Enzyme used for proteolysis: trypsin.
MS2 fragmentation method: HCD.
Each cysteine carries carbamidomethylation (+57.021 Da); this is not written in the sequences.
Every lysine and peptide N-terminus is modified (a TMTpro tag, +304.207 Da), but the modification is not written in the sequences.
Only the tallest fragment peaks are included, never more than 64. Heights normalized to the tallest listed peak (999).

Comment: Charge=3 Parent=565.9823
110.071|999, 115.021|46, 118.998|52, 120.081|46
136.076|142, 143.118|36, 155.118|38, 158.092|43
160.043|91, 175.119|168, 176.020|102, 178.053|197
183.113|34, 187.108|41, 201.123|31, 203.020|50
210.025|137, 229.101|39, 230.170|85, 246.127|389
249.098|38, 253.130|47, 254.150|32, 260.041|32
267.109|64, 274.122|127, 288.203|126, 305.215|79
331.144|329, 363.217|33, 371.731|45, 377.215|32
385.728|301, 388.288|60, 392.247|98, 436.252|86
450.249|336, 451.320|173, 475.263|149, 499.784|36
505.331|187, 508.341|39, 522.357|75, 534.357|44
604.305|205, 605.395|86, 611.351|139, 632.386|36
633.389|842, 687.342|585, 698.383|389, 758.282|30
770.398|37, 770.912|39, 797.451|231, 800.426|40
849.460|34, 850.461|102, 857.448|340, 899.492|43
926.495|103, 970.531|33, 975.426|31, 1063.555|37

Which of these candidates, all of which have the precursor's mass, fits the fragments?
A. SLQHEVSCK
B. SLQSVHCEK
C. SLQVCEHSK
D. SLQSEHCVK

A, sequence SLQHEVSCK. The b and y ions that match come to 13 for A, 5 for B, 5 for C and 6 for D.

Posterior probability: 99%
Assigned peaks:
451.320 y1
611.351 y2
698.383 y3
797.451 y4
926.495 y5
1063.555 y6
392.247 b1
505.331 b2
633.389 b3
385.728 b4++
899.492 b5
450.249 b5++
499.784 b6++
377.215 b4-NH3++
605.395 a3
187.108 int. VS
249.098 int. HE-H2O
267.109 int. HE
110.071 imm(H)
305.215 cleaved tag